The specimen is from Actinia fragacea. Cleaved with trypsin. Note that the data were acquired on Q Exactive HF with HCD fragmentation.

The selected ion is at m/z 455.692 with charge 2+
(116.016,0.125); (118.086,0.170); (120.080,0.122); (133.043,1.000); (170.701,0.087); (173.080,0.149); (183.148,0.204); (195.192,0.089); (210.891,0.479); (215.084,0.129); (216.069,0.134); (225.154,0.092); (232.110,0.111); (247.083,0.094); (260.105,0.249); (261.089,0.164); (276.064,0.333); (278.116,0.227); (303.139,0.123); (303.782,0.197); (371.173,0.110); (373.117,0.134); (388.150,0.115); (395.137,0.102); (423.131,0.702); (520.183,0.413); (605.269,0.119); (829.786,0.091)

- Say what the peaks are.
  y1 = 118.086 | imm. F = 120.080 | a1 = 133.043 | y2-H2O = 260.105 | b2 = 276.064 | y2 = 278.116 | int(PIC(cam)) = 371.173 | a3 = 395.137 | b3 = 423.131 | b4 = 520.183

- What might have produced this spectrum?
  C(cam)DFPIC(cam)V
P(correct): 0.98

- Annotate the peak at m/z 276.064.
  m/z 276.064 is labelled b2, which refers to the first 2 residues (CD), charge 1+.

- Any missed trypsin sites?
  No site was missed.

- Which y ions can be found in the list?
  y1 and y2.